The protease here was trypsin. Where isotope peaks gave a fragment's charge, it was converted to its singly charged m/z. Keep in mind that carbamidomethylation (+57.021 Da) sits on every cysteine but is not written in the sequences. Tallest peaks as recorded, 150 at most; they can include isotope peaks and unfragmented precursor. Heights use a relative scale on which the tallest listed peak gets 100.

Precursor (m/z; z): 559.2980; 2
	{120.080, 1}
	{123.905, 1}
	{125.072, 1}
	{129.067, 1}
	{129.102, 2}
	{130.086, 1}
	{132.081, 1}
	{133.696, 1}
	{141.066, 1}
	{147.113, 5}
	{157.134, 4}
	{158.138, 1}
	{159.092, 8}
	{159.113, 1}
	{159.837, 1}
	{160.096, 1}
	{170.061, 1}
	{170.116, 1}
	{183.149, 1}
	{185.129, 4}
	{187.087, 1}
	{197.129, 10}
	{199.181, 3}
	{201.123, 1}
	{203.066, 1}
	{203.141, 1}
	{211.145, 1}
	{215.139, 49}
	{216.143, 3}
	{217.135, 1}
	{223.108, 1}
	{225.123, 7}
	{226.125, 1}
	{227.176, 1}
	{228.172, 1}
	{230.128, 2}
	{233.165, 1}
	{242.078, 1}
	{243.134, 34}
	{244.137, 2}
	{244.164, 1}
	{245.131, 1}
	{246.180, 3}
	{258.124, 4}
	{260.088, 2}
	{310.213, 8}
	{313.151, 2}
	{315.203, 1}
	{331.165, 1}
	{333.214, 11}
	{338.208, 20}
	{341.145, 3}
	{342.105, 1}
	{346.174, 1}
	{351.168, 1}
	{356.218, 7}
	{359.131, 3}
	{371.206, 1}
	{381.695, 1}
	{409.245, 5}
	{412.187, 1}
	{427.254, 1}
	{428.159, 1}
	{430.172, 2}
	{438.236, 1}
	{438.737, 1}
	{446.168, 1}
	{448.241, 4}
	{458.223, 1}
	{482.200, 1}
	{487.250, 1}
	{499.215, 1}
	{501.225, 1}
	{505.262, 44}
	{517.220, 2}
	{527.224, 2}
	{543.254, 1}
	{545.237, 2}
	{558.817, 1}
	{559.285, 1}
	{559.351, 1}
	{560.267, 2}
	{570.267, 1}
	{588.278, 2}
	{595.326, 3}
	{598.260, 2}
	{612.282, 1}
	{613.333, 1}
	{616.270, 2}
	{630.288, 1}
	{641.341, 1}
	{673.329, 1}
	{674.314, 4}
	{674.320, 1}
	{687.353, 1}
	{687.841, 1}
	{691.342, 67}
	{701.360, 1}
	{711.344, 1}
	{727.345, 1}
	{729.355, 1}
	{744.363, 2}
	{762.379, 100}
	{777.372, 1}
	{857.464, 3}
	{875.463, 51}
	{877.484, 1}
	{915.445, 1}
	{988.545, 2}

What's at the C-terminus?
Lysine, symbol K.

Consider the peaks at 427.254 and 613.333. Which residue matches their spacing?
Observed difference: 186.079. Matching residue: tryptophan (W). Residue mass: 186.079.

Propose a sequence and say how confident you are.
ELIAWGDSVK
Probability correct: 99%

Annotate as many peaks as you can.
| m/z | ion |
|---|---|
| 129.102 | y1-H2O+ |
| 130.086 | y1-NH3+ |
| 147.113 | y1+ |
| 157.134 | int(IA-CO) |
| 158.138 | int(IA-CO) isotope |
| 159.092 | immonium W |
| 160.096 | immonium W isotope |
| 185.129 | int(IA) |
| 199.181 | int(LI-CO) |
| 203.066 | int(DS) |
| 215.139 | a2+ |
| 216.143 | a2+ isotope |
| 225.123 | b2-H2O+ |
| 226.125 | b2-H2O+ isotope |
| 227.176 | int(LI) |
| 228.172 | y2-H2O+ |
| 230.128 | int(AW-CO) |
| 242.078 | int(GDS-H2O) |
| 243.134 | b2+ |
| 244.137 | b2+ isotope |
| 246.180 | y2+ |
| 258.124 | int(AW) |
| 260.088 | int(GDS) |
| 315.203 | y3-H2O+ |
| 333.214 | y3+ |
| 338.208 | b3-H2O+ |
| 346.174 | y6++ |
| 356.218 | b3+ |
| 371.206 | int(IAW) |
| 381.695 | y7++ |
| 409.245 | b4-H2O+ |
| 427.254 | b4+ |
| 430.172 | int(AWGD) |
| 438.236 | y8++ |
| 446.168 | int(WGDS) |
| 448.241 | y4+ |
| 487.250 | y5-H2O+ |
| 505.262 | y5+ |
| 595.326 | b5-H2O+ |
| 613.333 | b5+ |
| 673.329 | y6-H2O+ |
| 674.314 | y6-NH3+ |
| 691.342 | y6+ |
| 744.363 | y7-H2O+ |
| 762.379 | y7+ |
| 875.463 | y8+ |
| 988.545 | y9+ |